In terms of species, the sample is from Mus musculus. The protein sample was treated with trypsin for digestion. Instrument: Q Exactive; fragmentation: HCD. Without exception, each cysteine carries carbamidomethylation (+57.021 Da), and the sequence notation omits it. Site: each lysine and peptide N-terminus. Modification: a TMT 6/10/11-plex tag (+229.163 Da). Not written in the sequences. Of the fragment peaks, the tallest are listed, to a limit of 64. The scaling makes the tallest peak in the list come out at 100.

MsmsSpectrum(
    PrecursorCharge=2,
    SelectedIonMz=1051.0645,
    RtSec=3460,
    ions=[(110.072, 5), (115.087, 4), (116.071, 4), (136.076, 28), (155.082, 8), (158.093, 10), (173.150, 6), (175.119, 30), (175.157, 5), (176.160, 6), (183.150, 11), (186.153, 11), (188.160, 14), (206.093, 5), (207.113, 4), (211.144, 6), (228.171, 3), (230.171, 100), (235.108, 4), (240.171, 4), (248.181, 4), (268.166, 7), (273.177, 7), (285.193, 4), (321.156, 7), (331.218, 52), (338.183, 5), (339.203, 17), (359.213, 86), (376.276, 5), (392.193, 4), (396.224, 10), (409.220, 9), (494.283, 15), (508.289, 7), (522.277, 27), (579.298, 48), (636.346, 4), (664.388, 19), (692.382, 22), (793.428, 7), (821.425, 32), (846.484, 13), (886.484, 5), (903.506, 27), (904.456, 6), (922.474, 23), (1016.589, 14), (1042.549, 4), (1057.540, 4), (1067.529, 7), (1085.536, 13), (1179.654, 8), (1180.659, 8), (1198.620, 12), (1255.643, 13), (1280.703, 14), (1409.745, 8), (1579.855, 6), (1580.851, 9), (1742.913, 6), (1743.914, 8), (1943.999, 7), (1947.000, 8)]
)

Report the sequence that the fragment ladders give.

The precursor ion at m/z 1051.0645 carries charge 2+, so its neutral mass is 2100.114 Da.

y ions in order from the C-terminus, measured from water plus a proton (19.018):
y1 175.119: +156.101 = R
y2 338.183: +163.064 = Y
y3 409.220: +71.037 = A
y4 508.289: +99.069 = V
y5 636.346: +128.057 = Q
y7 846.484: +210.138 = a gap (could be L/I + P, in either order)
y8 903.506: +57.022 = G
y9 1016.589: +113.083 = L/I
y10 1179.654: +163.065 = Y
y11 1280.703: +101.049 = T
y12 1409.745: +129.042 = E
y14 1579.855: +170.110 = a gap (could be A + V, or G + L/I, in either order)
y15 1742.913: +163.058 = Y
From the end of the y ladder to the whole peptide (MH+): 358.21 = E with the terminal +229.16

We read the b series from the N-terminus, starting from a proton (1.007):
b1 359.213: +358.206 = E with the terminal +229.16
b2 522.277: +163.064 = Y
b3 579.298: +57.021 = G
b4 692.382: +113.084 = L/I
b5 821.425: +129.043 = E
b6 922.474: +101.049 = T
b7 1085.536: +163.062 = Y
b8 1198.620: +113.084 = L/I
b9 1255.643: +57.023 = G

Sequence with mass gaps: EYGLETYLG{210.138}QVAYR. Each L may be isoleucine.

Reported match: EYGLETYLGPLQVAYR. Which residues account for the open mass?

210.138 Da is PL, whose residues add up to 210.137.
Calculated mass 2100.109 Da; observed 2100.114 Da.

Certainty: 99%
Explained peaks: 136.076 [immonium Y] | 155.082 [GP internal] | 158.093 [y1-NH3] | 175.119 [y1] | 183.150 [PL-CO internal] | 207.113 [AY-CO internal] | 211.144 [PL internal] | 230.171 [tag ion] | 235.108 [AY internal] | 268.166 [LGP internal] | 321.156 [y2-NH3] | 331.218 [a1] | 338.183 [y2] | 339.203 [PLQ internal] | 359.213 [b1] | 392.193 [y3-NH3] | 396.224 [GPLQ internal] | 409.220 [y3] | 494.283 [a2] | 508.289 [y4] | 522.277 [b2] | 579.298 [b3] | 636.346 [y5] | 664.388 [a4] | 692.382 [b4] | 793.428 [a5] | 821.425 [b5] | 846.484 [y7] | 886.484 [y8-NH3] | 903.506 [y8] | 904.456 [b6-H2O] | 922.474 [b6] | 1016.589 [y9] | 1042.549 [prec-NH3 2+] | 1057.540 [a7] | 1067.529 [b7-H2O] | 1085.536 [b7] | 1179.654 [y10] | 1180.659 [y10 iso1] | 1198.620 [b8] | 1255.643 [b9] | 1280.703 [y11] | 1409.745 [y12] | 1579.855 [y14] | 1580.851 [y14 iso1] | 1742.913 [y15] | 1743.914 [y15 iso1]